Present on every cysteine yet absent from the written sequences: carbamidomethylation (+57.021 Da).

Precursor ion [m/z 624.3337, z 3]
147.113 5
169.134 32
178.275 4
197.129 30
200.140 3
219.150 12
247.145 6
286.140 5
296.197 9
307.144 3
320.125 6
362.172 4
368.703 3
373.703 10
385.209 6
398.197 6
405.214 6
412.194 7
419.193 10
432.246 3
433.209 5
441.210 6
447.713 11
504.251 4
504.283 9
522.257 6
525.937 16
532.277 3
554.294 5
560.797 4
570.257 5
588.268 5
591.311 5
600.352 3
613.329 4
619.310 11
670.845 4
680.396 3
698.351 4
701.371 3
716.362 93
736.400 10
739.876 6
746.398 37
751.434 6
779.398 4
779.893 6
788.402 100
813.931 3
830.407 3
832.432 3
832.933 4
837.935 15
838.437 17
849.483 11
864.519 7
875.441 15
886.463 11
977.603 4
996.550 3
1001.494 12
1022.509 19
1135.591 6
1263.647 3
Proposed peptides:
1. VPVPSQQLFEPSRVCK: 99%
Molecular formula: C83H135N23O24S
Mass error: +1.2 ppm
Share of listed intensity explained: 56%
Bonds covered: 11 of 15
Order taken from the database: S5-Q6, P11-V14
Explained peaks: 147.113 -> y1, 169.134 -> a2, 197.129 -> b2, 296.197 -> b3, 307.144 -> y2, 373.703 -> y6^2, 441.210 -> internal PSQQ, 525.937 -> y13^3, 554.294 -> internal PSQQL, 591.311 -> b6-17, 736.400 -> b7, 739.876 -> y12^2, 746.398 -> y6, 779.398 -> y13-18^2, 779.893 -> y13-17^2, 788.402 -> y13^2, 837.935 -> y14^2, 838.437 -> y14^2 iso1, 849.483 -> b8, 875.441 -> y7, 886.463 -> y15^2, 996.550 -> b9, 1022.509 -> y8, 1135.591 -> y9, 1263.647 -> y10
Looks chimeric with: VFDGIPPPYDK, charge 2, m/z 624.32; its peaks: 247.145 -> b2, 362.172 -> b3, 419.193 -> b4, 522.257 -> y4, 532.277 -> b5, 619.310 -> y5, 716.362 -> y6, 1001.494 -> y9

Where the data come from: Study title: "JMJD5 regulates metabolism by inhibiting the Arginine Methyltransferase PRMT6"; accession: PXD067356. Organisms in this study: Homo sapiens and Mus musculus. Experimental condition: genotype: JMJD5 wild type. The proteins were cleaved with trypsin. Instrument = Orbitrap Fusion Lumos; fragmentation = HCD.